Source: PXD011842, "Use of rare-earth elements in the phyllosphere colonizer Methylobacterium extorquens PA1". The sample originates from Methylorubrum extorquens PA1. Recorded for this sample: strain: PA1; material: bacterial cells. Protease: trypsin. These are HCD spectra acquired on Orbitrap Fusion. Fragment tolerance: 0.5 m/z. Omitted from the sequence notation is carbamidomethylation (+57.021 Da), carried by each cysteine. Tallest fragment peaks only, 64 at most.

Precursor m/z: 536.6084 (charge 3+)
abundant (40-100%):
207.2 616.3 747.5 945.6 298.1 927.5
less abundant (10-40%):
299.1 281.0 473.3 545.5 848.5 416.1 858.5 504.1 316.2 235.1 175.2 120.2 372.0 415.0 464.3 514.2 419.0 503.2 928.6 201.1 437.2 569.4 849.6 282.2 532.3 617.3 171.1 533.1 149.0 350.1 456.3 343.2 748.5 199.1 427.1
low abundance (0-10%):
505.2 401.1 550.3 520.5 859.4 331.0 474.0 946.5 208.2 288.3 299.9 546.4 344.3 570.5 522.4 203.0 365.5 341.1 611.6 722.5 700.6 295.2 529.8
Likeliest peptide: SFDSIIPTMAEQIR
Chance of being right: 0.99
Mods: none | Theoretical neutral mass: 1606.8025 Da | Precursor error: +0.5 ppm | Cleavages seen: 11 of 13 | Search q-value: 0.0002 | Stretches of unproven order: S1-F2, E11-Q12
Peak identities:
a2	207.2
y5	616.3
y6	747.5
y8	945.6
y8²⁺	473.3
y4	545.5
y7	848.5
b2	235.1
y1	175.2
imm(F)	120.2
b4	437.2
y7+i	849.6
b10²⁺ or b5-H2O	532.3
y5+i	617.3
b3	350.1
y6+i	748.5
b5	550.3
y8+i	946.5
y2	288.3
y4+i	546.4
a5	522.4
y9²⁺	529.8